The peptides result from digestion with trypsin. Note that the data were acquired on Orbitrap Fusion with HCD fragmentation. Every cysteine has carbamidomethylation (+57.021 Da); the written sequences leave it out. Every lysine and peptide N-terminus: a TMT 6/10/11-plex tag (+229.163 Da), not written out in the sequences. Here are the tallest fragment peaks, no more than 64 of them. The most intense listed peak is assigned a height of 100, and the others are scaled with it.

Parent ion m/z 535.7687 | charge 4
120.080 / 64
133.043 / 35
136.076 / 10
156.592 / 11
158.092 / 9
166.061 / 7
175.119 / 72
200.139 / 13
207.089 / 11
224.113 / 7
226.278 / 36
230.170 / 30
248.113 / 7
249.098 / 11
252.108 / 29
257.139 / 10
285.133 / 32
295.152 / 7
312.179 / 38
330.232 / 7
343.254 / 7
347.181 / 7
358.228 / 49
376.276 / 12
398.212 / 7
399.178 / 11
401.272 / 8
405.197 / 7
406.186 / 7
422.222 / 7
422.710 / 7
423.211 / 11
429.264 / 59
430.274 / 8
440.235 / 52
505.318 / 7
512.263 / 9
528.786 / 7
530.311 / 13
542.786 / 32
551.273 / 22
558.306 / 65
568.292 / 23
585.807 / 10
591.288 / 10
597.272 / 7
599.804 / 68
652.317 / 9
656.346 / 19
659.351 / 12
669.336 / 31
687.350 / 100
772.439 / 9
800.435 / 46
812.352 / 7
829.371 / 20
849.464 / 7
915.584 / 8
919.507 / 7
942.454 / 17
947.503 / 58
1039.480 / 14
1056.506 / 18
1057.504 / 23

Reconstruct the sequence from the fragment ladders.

The 4+ precursor ion, m/z 535.7687, has neutral mass 2139.046 Da.

y series, reading in from the C-terminus, initial value water plus a proton (19.018):
y1 175.119: +156.101 = R
y2 312.179: +137.060 = H
y3 440.235: +128.056 = Q
y4 568.292: +128.057 = Q
y5 669.336: +101.044 = T
y6 829.371: +160.035 = C(+57.02)
y7 942.454: +113.083 = L/I
y8 1056.506: +114.052 = N
Interval from the last y ion to the full peptide (MH+): 1083.55 = a gap (residues unknown)

Reading the b ions from the N-terminus, with a proton (1.007) as the start:
b1 358.228: +357.221 = Q with the terminal +229.16
b2 429.264: +71.036 = A
b3 558.306: +129.042 = E
b4 687.350: +129.044 = E
b5 800.435: +113.085 = L/I
b6 947.503: +147.068 = F

The complement of y 1056.506 lies 137.05 from b 947.503: H

Result: QAEELFHNLCTQQHR, 2139.048 Da (calculated). The ladders do not distinguish L from I.

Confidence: very strong
Interpreted peaks:
175.119: y1
312.179: y2
156.592: y2++
440.235: y3
568.292: y4
669.336: y5
829.371: y6
942.454: y7
1056.506: y8
358.228: b1
429.264: b2
558.306: b3
687.350: b4
800.435: b5
947.503: b6
542.786: b7++
599.804: b8++
656.346: b9++
158.092: y1-NH3
295.152: y2-NH3
422.222: y3-H2O
423.211: y3-NH3
551.273: y4-NH3
652.317: y5-NH3
812.352: y6-NH3
406.186: y6-H2O++
1039.480: y8-NH3
591.288: b8-NH3++
330.232: a1
401.272: a2
530.311: a3
659.351: a4
772.439: a5
919.507: a6
224.113: HN-CO internal
252.108: HN internal
257.139: FH-CO internal
285.133: FH internal
399.178: FHN internal
512.263: LFHN internal
120.080: immonium F
133.043: immonium C(cam)
230.170: cleaved tag
1057.504: y8 isotope